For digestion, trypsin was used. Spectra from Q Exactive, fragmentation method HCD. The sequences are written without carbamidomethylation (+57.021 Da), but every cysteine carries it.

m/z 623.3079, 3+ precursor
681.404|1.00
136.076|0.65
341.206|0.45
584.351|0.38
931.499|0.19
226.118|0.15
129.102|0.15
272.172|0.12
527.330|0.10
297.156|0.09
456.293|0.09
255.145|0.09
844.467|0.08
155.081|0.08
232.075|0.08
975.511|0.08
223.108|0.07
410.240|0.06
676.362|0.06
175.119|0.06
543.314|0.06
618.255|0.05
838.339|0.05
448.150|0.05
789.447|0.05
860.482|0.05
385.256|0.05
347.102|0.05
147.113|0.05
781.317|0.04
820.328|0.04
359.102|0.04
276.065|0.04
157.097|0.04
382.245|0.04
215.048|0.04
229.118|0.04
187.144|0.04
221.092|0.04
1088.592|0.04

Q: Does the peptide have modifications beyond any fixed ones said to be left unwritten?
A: No, none to report.

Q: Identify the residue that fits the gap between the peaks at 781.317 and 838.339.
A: The residue matching the gap of 57.022 is glycine (G), residue mass 57.021.

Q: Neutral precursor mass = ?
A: From (m/z − 1.00728) × 3 we get 1866.902 Da.

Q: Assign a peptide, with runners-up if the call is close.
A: ACDTLGYGVSYPGAALPR
Posterior probability: 99%

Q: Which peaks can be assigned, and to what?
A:
175.119: y(1)
272.172: y(2)
385.256: y(3)
456.293: y(4)
527.330: y(5)
584.351: y(6)
681.404: y(7)
341.206: y(7)^2
844.467: y(8)
931.499: y(9)
232.075: b(2)
347.102: b(3)
448.150: b(4)
618.255: b(6)
781.317: b(7)
838.339: b(8)
255.145: y(2)-NH3
820.328: b(8)-H2O
129.102: int GV-CO
155.081: int PG
157.097: int GV
221.092: int GY
226.118: int PGA
276.065: int CD
297.156: int PGAA
410.240: int PGAAL
136.076: imm Y